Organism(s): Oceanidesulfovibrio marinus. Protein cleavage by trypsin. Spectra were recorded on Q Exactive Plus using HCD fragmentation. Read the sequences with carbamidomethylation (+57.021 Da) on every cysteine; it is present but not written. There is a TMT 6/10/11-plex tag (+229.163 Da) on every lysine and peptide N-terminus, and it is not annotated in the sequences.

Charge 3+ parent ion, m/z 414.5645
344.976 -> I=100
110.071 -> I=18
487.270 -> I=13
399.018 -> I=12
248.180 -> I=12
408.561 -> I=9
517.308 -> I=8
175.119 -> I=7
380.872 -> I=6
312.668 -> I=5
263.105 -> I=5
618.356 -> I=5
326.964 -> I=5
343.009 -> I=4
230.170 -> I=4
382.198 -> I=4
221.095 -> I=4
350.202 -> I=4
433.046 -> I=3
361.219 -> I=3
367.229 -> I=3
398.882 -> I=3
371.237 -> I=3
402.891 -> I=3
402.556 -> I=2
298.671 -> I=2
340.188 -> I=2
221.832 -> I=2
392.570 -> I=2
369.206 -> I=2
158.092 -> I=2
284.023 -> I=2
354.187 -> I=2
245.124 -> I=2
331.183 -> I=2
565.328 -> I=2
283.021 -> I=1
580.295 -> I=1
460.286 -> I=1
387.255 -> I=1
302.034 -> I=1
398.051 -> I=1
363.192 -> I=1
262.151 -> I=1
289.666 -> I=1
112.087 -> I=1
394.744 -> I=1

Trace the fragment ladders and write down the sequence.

With a charge of 3+, the precursor at m/z 414.5645 amounts to 1240.672 Da as a neutral molecule.

y series from the C-terminal end, starting value H2O + H+ (19.018):
y1 175.119: +156.101 = R
y2 262.151: +87.032 = S
y3 361.219: +99.068 = V
y4 460.286: +99.067 = V
y5 517.308: +57.022 = G
y6 618.356: +101.048 = T
Subtracting the last y ion from MH+: 623.32 = a gap, not read here

Combined: <623.32>TGVVSR. These steps give only the mass of each gap.

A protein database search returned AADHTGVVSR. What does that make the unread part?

Gap 623.32 -> (tmt)-AADH (623.323)
Its calculated mass is 1240.673 Da, and the precursor gives 1240.672.

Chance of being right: 0.99
Labelled peaks: 110.071 [immonium H] | 112.087 [immonium R-NH3] | 158.092 [y1-NH3] | 175.119 [y1] | 230.170 [intact tag] | 245.124 [y2-NH3] | 262.151 [y2] | 312.668 [b4^2] | 354.187 [b5-H2O^2] | 361.219 [y3] | 363.192 [b5^2] | 369.206 [y7-H2O^2] | 408.561 [prec-H2O^3] | 460.286 [y4] | 487.270 [b3] | 517.308 [y5] | 618.356 [y6]